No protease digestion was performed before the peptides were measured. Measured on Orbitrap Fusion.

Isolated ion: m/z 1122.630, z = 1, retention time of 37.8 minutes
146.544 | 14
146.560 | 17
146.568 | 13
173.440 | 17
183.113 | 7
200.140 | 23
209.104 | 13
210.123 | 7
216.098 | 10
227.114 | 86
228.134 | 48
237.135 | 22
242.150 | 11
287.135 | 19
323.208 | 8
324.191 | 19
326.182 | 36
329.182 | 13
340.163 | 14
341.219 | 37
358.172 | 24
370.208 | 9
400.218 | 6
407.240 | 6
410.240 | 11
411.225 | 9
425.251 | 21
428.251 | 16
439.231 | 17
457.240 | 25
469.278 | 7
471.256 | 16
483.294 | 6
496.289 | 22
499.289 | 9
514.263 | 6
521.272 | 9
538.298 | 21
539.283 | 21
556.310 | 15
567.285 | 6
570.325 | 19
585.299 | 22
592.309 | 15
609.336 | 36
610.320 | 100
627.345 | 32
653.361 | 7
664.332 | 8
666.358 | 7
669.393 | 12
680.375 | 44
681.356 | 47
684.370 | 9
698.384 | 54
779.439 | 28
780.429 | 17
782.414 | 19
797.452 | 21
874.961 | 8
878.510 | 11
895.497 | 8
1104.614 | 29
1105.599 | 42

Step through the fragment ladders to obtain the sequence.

The precursor is at m/z 1122.630, its charge is 1+, and its neutral mass is 1121.623 Da.

Take water plus a proton (19.018) as the start and read the y series from the C-terminus:
y2 227.114: +208.096 = a gap that could be A + H
y3 326.182: +99.068 = V
y4 425.251: +99.069 = V
y5 496.289: +71.038 = A
y? 782.414: +286.125 = residues not identified by this step
y? 895.497: +113.083 = L/I
Whole peptide (MH+) minus the last y ion: 227.13 = a gap that could be A + R, or L/I + N, or Q + V

Stepping through the b ions from the N-terminus, beginning from a proton (1.007):
b2 228.134: +227.127 = a gap that could be A + R, or L/I + N, or Q + V
b3 341.219: +113.085 = L/I
b4 428.251: +87.032 = S
b5 556.310: +128.059 = Q
b6 627.345: +71.035 = A
b7 698.384: +71.039 = A
b8 797.452: +99.068 = V
From the end of the b ladder to the whole peptide (MH+, less water): 307.17 = residues not identified by this step

What the steps support is <gap 227.127>LSQAAVV<gap 208.096>; they leave the rest open. Read L as L or I.

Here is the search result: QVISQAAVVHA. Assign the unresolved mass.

- QV: calculated 227.127, observed 227.127
- HA: calculated 208.096, observed 208.096
Total: 1121.619 Da calculated, 1121.623 Da from the precursor.

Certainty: confident, 99%
Peak labels:
227.114  y2+
326.182  y3+
425.251  y4+
496.289  y5+
782.414  y8+
895.497  y9+
228.134  b2+
341.219  b3+
428.251  b4+
556.310  b5+
627.345  b6+
698.384  b7+
797.452  b8+
209.104  y2-H2O+
407.240  y4-H2O+
538.298  b5-H2O+
539.283  b5-NH3+
609.336  b6-H2O+
610.320  b6-NH3+
680.375  b7-H2O+
681.356  b7-NH3+
779.439  b8-H2O+
780.429  b8-NH3+
878.510  b9-H2O+
200.140  a2+
1104.614  p-H2O+
1105.599  p-NH3+
216.098  int(SQ)
237.135  int(VH)
242.150  int(AAV)
287.135  int(SQA)
329.182  int(ISQ)
358.172  int(SQAA)
370.208  int(QAAV)
400.218  int(ISQA)